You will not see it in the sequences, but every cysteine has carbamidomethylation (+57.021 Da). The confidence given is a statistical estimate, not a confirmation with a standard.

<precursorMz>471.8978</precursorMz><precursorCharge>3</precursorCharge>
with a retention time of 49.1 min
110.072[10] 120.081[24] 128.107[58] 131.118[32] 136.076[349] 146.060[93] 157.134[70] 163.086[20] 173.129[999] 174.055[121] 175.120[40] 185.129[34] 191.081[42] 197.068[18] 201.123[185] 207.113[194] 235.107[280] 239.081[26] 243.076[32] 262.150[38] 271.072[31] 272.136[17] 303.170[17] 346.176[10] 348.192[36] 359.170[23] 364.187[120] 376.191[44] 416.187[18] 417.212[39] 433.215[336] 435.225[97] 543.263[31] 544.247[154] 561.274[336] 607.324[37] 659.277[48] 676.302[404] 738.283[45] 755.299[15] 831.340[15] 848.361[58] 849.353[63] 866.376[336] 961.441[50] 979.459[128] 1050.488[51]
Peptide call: SIYAIW(kyn)DQGNSR
Match probability: 90%
Modifications: oxidation to kynurenine on W6; Chemical formula: C61H92N18O21; Mass error: +2.2 ppm; Intensity explained: 88%; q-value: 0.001; From protein: Peptidase A1 domain-containing protein (SMACR_07843, A0A8S8ZLD4); Location: 428-439; Species: Sordaria macrospora; Neutral mass: 1412.672 Da; Residues the ladder does not order: S1-I2
Matched peaks: 175.12 [y_1], 262.15 [y_2], 376.19 [y_3], 433.22 [y_4], 561.27 [y_5], 676.30 [y_6], 866.38 [y_7], 979.46 [y_8], 1050.49 [y_9], 201.12 [b_2], 364.19 [b_3], 435.23 [b_4], 359.17 [y_3-NH3], 416.19 [y_4-NH3], 543.26 [y_5-H2O], 544.25 [y_5-NH3], 272.14 [y_5-H2O++], 659.28 [y_6-NH3], 848.36 [y_7-H2O], 849.35 [y_7-NH3], 961.44 [y_8-H2O], 346.18 [b_3-H2O], 417.21 [b_4-H2O], 173.13 [a_2], 157.13 [internal-AI-CO], 185.13 [internal-AI], 207.11 [internal-YA-CO], 235.11 [internal-YA], 348.19 [internal-IYA], 136.08 [immonium Y]

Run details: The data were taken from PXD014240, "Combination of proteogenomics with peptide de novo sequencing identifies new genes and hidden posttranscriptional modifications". Sample organism: Sordaria macrospora. Sample details: strain: R19027 (wild type); genotype: wild type; genome: PRJNA391581; material: mycelium; time: 7 days; medium: BMM liquid medium; method: trypsin digestion, pH 8. enzyme=trypsin.